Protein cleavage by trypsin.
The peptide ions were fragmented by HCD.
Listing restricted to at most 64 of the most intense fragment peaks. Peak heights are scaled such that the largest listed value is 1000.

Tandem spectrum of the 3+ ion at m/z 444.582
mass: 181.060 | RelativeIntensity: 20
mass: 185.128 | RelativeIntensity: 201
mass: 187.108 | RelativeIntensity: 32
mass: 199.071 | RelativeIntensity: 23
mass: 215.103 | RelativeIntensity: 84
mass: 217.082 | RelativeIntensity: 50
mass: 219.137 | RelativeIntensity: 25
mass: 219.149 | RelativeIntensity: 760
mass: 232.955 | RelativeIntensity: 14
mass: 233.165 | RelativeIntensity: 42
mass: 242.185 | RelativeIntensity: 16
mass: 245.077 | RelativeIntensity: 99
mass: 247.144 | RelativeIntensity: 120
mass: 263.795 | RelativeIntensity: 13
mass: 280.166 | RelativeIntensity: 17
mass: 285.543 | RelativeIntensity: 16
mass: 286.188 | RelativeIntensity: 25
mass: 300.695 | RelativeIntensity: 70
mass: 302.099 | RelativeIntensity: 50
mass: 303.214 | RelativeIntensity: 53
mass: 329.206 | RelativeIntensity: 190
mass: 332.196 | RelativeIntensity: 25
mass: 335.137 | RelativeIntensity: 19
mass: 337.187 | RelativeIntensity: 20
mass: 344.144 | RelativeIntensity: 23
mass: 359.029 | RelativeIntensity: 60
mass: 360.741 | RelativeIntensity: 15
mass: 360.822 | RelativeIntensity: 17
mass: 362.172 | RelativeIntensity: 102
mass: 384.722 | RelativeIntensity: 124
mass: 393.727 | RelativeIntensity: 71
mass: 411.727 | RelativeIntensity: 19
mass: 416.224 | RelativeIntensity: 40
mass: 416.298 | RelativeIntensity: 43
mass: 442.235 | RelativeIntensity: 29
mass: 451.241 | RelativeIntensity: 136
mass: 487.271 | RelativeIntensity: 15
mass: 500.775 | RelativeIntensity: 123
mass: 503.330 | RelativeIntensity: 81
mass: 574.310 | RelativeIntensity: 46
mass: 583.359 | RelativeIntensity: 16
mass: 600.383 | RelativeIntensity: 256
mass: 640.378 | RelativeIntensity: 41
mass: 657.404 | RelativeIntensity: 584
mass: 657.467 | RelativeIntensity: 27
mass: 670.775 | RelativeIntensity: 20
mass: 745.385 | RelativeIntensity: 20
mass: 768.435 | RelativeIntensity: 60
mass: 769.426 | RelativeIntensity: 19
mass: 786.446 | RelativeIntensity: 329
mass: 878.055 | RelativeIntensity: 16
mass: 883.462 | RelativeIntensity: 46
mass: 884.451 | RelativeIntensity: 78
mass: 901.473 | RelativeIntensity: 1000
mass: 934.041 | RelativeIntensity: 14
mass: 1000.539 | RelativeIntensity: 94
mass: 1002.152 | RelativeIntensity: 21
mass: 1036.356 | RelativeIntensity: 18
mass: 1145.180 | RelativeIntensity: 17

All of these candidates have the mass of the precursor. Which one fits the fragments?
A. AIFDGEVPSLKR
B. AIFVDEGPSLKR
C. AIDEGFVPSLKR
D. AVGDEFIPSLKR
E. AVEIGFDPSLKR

Pick B, AIFVDEGPSLKR. Series b and y, matched ions: 10 for A, 16 for B, 7 for C, 5 for D and 5 for E.

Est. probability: 0.99
Explained peaks: b2 = 185.128; int. VD-CO = 187.108; int. VD = 215.103; int. DE-CO = 217.082; int. FV-CO = 219.149; int. LK = 242.185; int. DE = 245.077; int. FV = 247.144; y2-NH3 = 286.188; y5(2+) = 300.695; int. DEG = 302.099; y2 = 303.214; y6(2+) = 329.206; b3 = 332.196; int. VDE = 344.144; int. FVD = 362.172; y7-H2O(2+) = 384.722; y7(2+) = 393.727; y3 = 416.298; y8-H2O(2+) = 442.235; y8(2+) = 451.241; y9(2+) = 500.775; y4 = 503.330; y10(2+) = 574.310; y5-NH3 = 583.359; y5 = 600.383; y6-NH3 = 640.378; y6 = 657.404; y7-H2O = 768.435; y7-NH3 = 769.426; y7 = 786.446; y8-H2O = 883.462; y8-NH3 = 884.451; y8 = 901.473; y9 = 1000.539